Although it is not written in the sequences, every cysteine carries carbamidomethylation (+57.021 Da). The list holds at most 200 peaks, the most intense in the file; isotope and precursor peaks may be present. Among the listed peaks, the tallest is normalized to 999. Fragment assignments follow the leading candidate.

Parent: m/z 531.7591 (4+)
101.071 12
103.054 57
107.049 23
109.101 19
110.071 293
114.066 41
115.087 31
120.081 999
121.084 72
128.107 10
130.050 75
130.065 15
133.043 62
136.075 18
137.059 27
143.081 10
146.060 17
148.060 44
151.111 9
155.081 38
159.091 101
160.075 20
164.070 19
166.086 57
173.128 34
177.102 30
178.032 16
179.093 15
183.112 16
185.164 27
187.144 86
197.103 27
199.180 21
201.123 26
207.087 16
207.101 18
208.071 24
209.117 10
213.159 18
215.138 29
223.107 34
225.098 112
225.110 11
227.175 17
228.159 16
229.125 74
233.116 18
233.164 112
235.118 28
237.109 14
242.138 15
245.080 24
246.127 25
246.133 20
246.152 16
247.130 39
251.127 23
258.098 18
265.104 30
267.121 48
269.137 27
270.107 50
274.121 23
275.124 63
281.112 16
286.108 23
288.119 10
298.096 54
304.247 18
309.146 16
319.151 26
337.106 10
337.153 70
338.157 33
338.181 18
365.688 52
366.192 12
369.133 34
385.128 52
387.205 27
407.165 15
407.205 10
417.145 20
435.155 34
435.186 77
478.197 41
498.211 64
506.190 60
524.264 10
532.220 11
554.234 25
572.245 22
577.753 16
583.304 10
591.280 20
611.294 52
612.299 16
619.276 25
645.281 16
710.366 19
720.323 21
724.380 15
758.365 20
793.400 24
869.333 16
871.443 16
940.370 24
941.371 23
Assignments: y1 +F at 166.086, y2 +D at 281.112, y4 +PG at 435.186, y5 +H at 572.245, y6^3 +H at 237.109, y7 +C at 869.333, y8 +A at 940.370, y10^2 +TL at 577.753, b5 at 645.281, b6 +L at 758.365, b7 +L at 871.443, y5-H2O at 554.234, a2 at 233.164, int. PG at 155.081, int. LS-CO at 173.128, int. LS-H2O at 183.112, int. LV-CO at 185.164, int. TL-CO at 187.144, int. SH-CO at 197.103, int. LL-CO at 199.180, int. LS at 201.123, int. SH-H2O at 207.087, int. LV at 213.159, int. TL at 215.138, int. SH at 225.098, int. LL at 227.175, int. HP at 235.118, int. CL-CO at 246.127, int. HH-CO at 247.130, int. PGD at 270.107, int. CL at 274.121, int. HH at 275.124, int. HC at 298.096, int. LSH at 338.181, int. ACH at 369.133, int. SHC at 385.128, int. CLL at 387.205, int. HPGD at 407.165, int. CHH at 435.155, int. LSHC at 498.211, int. ACHH at 506.190, int. HCLL at 524.264, imm(H) at 110.071, imm(F) at 120.081, imm(C(cam)) at 133.043, imm(F) 13C at 121.084, y8 13C at 941.371
Putative peptide: FLSHCLLVTLACHHPGDF (0.99)
Calculated mass: 2123.0081 Da
Precursor mass error: -0.4 ppm
Matched intensity: 65%
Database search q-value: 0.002
Measured neutral mass: 2123.007 Da
Cleavage: one end was not made by the enzyme

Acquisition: Derived from Rattus norvegicus. Recorded for this sample: method: nanoLC-MS/MS, data-dependent acquisition, label-free. Proteins were proteolysed with trypsin.